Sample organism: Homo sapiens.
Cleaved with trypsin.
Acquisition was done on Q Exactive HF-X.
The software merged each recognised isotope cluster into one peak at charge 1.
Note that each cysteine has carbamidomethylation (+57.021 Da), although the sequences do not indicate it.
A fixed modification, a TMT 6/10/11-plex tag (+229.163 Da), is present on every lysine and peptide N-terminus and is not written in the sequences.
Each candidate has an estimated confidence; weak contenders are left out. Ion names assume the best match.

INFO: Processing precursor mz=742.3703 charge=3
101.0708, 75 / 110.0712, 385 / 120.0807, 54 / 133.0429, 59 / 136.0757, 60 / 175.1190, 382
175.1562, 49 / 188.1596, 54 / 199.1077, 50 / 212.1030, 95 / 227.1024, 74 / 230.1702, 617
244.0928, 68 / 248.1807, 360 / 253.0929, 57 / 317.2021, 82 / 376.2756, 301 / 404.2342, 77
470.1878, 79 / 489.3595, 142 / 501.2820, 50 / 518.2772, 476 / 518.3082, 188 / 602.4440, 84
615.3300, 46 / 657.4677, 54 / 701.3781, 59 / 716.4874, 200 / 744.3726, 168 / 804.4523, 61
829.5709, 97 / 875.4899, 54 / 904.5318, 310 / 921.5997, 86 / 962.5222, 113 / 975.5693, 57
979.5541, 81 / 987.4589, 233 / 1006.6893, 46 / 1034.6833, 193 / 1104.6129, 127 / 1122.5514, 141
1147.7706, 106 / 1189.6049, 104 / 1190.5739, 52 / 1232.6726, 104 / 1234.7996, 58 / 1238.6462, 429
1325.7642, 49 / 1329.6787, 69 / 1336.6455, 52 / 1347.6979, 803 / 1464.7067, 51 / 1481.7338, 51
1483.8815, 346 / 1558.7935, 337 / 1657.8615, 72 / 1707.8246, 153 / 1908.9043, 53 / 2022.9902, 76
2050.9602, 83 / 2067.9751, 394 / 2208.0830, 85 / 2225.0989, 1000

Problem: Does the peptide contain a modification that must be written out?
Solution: Modifications to report: none.

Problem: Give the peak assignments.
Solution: 101.0708 = Imm-Q | 120.0807 = Imm-F | 133.0429 = Imm-C(cam) | 175.1190 = y1 | 230.1702 = cleaved tag | 317.2021 = b1 | 404.2342 = b2 | 470.1878 = internal PEQD | 501.2820 = y4-NH3 | 518.2772 = b3 | 518.3082 = y4 | 615.3300 = b4 | 744.3726 = b5 | 804.4523 = y6-NH3 | 875.4899 = y7-NH3 | 962.5222 = y8-NH3 | 979.5541 = y8 | 987.4589 = b7 | 1122.5514 = y9-NH3 | 1238.6462 = y10 | 1336.6455 = y11-NH3 | 1464.7067 = y12-NH3 | 1481.7338 = y12 | 1908.9043 = y16 | 2225.0989 = precursor

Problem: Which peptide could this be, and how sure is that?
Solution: {"SSNPEQDVCSAFRPFVR": "secure, 99%"}

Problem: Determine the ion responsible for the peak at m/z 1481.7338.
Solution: The peak at m/z 1481.7338 is the ion y12, which here means the last 12 residues (QDVCSAFRPFVR), charge 1+.